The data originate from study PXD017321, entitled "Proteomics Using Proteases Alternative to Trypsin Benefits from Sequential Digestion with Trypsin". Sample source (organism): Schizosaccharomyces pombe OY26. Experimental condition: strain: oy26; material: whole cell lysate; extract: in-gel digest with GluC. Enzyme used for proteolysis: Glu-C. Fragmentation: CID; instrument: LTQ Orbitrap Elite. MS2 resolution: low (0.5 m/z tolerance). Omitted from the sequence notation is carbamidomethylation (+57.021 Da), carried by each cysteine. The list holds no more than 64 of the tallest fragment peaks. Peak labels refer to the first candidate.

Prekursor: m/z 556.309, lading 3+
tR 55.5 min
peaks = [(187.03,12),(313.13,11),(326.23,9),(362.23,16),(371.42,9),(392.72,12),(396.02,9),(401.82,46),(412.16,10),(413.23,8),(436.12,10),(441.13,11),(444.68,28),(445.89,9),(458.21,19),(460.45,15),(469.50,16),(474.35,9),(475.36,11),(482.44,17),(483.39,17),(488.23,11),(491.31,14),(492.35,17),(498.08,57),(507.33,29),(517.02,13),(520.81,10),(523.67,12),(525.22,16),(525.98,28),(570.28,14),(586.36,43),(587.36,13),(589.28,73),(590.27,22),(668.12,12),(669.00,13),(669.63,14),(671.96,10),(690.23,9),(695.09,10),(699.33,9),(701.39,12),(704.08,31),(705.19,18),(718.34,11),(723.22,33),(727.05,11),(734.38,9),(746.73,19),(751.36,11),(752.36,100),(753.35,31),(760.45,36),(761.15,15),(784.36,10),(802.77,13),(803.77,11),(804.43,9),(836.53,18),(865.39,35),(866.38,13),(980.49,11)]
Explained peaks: 488.23 y4, 589.28 y5 +T, 752.36 y6 +Y, 865.39 y7 +L, 980.49 y8 +D, 727.05 y12++, 586.36 b5, 401.82 b7++ +TD, 704.08 b12++, 760.45 b13++ +L, 734.38 y6-H2O, 784.36 b7-H2O, 458.21 b4 or b8++, 587.36 b5 13C, 753.35 y6 13C, 866.38 y7 13C
Rank 1: TIRSKTDLYTRALE (secure, 99%)
Modified residues: none; Intensity explained: 41%; Bond coverage: 9 of 13; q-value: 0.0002; Precursor neutral mass: 1665.905 Da; Residues the ladder does not order: T1-I2, R3-K5, R11-A12